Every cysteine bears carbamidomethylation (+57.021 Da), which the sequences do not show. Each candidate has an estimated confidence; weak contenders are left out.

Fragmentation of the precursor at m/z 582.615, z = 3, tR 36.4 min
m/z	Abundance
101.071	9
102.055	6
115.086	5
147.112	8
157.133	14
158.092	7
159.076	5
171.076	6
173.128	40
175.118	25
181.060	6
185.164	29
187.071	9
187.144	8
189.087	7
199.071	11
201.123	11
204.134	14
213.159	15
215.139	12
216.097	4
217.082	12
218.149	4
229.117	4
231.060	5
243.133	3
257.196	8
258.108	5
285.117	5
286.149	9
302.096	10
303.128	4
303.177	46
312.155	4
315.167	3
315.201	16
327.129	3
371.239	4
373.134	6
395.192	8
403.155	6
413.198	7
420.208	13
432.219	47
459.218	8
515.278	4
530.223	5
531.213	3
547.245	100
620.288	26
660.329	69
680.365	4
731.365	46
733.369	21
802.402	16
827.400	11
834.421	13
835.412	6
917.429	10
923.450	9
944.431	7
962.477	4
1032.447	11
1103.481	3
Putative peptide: VLSNTQADDAAIDEQR
Estimated confidence: secure, 99%
Competing matches: -
Theoretical neutral mass: 1744.8228 Da
Explained intensity: 67%
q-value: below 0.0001
Peak identities:
- y(1) +R, 175.118
- y(2) +Q, 303.177
- y(3) +E, 432.219
- y(4) +D, 547.245
- y(5) +I, 660.329
- y(6) +A, 731.365
- y(7) +A, 802.402
- y(8) +D, 917.429
- y(8)(2+), 459.218
- y(9) +D, 1032.447
- b(2) +VL, 213.159
- b(5) +SNT, 515.278
- b(9), 944.431
- y(1)-NH3, 158.092
- y(2)-NH3, 286.149
- y(4)-NH3, 530.223
- a(2), 185.164
- int AD-CO, 159.076
- int LS-CO, 173.128
- int AD, 187.071
- int LS, 201.123
- int NT, 216.097
- int ID, 229.117
- int DD, 231.060
- int EQ, 258.108
- int SNT-H2O, 285.117
- int ADD, 302.096
- int SNT, 303.128
- int LSN, 315.167
- int DEQ, 373.134
- immonium Q, 101.071
- immonium E, 102.055
Apparently also in the isolation window: ESLTLAESEGK [z=2] - y(1) 147.112, y(2) 204.134, b(2) 217.082, y(4) 420.208, y(6) 620.288, y(7) 733.369, y(8) 834.421

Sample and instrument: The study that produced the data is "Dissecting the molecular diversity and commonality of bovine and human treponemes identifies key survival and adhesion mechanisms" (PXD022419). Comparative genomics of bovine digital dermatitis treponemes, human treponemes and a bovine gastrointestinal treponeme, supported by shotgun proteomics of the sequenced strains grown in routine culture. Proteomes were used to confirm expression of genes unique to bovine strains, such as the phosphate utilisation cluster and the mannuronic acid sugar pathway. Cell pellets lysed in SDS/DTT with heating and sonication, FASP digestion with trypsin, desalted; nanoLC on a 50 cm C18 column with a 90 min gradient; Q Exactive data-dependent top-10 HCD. Conditions of this sample: material: cell pellet. Digested with trypsin. Data were collected on Q Exactive.